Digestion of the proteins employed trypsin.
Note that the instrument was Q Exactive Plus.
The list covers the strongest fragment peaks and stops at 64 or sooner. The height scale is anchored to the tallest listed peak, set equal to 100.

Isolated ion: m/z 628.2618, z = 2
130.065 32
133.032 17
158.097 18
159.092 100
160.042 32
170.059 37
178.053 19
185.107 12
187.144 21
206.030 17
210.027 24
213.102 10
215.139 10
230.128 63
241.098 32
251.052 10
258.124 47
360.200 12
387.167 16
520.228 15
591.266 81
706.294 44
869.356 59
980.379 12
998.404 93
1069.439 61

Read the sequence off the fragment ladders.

The precursor at m/z 628.2618, charge 2+, has a neutral mass of 1254.509 Da.

Starting from water plus a proton (19.018), the y series reads from the C-terminus:
y? 360.200: +341.182 = residues left unassigned
y? 520.228: +160.028 = C(+57.02)
y? 591.266: +71.038 = A
y? 706.294: +115.028 = D
y? 869.356: +163.062 = Y
y? 998.404: +129.048 = E
y? 1069.439: +71.035 = A
Last y -> MH+ (whole peptide): 186.08 = W

For the b series, read from the N-terminus and start from a proton (1.007):
b2 258.124: +257.117 = perhaps A + W, or E + Q (order unknown)
b3 387.167: +129.043 = E

Partial sequence: WAEYDAC[Carbamidomethyl]<gap 341.182>.

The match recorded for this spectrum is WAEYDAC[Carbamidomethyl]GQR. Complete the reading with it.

The gap of 341.182 is GQR, calculated 341.181.
Calculated mass 1254.509 Da; observed 1254.509 Da.

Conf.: almost certain, 99%
Identified fragments: imm. W 159.092 | a2 230.128 | b2 258.124 | y3 360.200 | b3 387.167 | y4 520.228 | y5 591.266 | y6 706.294 | y7 869.356 | y8 998.404 | y9 1069.439